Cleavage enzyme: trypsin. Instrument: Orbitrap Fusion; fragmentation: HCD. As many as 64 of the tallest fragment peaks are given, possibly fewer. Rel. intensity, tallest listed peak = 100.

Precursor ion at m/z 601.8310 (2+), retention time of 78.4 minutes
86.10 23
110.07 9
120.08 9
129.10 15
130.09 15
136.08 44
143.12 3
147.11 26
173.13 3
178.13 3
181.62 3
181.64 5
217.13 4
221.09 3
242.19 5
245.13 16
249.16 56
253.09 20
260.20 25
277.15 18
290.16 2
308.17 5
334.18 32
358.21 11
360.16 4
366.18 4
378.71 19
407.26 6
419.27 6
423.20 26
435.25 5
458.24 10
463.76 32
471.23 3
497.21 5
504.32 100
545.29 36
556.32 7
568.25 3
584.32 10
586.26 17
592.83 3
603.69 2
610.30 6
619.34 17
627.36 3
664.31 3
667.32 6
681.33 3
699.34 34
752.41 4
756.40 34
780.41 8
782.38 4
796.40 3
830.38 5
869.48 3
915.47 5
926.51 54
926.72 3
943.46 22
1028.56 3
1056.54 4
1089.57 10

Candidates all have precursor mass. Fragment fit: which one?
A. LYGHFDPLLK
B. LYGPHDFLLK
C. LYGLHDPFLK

C, LYGLHDPFLK. The counts of b and y ions that match are 14 for A, 13 for B and 20 for C.

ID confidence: confident, 99%
Matched peaks: imm L/I 86.10 | imm H 110.07 | imm F 120.08 | y1-H2O 129.10 | y1-NH3 130.09 | imm Y 136.08 | y1 147.11 | internal PF-CO 217.13 | internal YG 221.09 | y2-H2O 242.19 | internal PF 245.13 | a2 249.16 | internal HD 253.09 | y2 260.20 | b2 277.15 | internal GLH 308.17 | b3 334.18 | internal PFL 358.21 | internal DPF 360.16 | internal LHD 366.18 | y6(2+) 378.71 | y3 407.26 | internal GLHD 423.20 | y7(2+) 435.25 | y8(2+) 463.76 | internal YGLH 471.23 | internal HDPF 497.21 | y4 504.32 | y9(2+) 545.29 | a5 556.32 | b5 584.32 | p-H2O(2+) 592.83 | y5 619.34 | b6-H2O 681.33 | b6 699.34 | y6 756.40 | b7 796.40 | y7 869.48 | a8 915.47 | y8 926.51 | b8 943.46 | a9 1028.56 | b9 1056.54 | y9 1089.57